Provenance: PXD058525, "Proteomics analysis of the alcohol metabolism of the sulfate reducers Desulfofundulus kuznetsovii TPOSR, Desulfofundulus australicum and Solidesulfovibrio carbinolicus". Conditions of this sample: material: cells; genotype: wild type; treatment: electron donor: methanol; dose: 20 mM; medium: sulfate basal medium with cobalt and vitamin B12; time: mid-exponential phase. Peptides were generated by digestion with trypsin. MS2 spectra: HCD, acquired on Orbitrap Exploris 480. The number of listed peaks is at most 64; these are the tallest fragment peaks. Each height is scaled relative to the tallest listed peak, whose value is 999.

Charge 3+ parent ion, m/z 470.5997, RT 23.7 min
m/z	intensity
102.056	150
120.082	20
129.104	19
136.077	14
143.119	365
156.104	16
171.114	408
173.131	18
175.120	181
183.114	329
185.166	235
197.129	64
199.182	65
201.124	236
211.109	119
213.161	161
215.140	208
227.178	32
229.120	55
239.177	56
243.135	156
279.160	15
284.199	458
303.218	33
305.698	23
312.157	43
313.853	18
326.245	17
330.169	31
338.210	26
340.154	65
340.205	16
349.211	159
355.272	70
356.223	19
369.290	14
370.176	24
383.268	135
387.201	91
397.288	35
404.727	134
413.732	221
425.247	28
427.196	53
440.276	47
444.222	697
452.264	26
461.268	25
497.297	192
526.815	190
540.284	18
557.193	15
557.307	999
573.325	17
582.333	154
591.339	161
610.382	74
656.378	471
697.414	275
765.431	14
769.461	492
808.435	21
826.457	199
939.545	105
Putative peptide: EVEILESLGHKR
Probability: 99%
Modified residues: none | Chemical formula: C61H104N18O20 | Monoisotopic mass: 1408.7674 Da | Precursor error: +7.0 ppm | Matched intensity: 33% | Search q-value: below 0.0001 | Neutral mass: 1408.777 Da
Annotation:
697.414: y6
201.124: a2
413.732: y7++
826.457: y7
497.297: y4
526.815: y9++
175.120: y1
591.339: y10++
349.211: y6++
582.333: y10-H2O++
102.056: a1
404.727: y7-H2O++
211.109: b2-H2O
939.545: y8
610.382: y5
340.154: b3-H2O
229.120: b2
440.276: y3
303.218: y2
330.169: a3
338.210: internal EIL-H2O
461.268: y8-H2O++
305.698: y5++
356.223: internal EIL
340.205: y6-H2O++
Another precursor seems to contribute: AVLVLGPDR [z=2] - b2 171.114, b3 284.199, b4 383.268, y3 387.201, y4 444.222, y5 557.307, y6 656.378, y7 769.461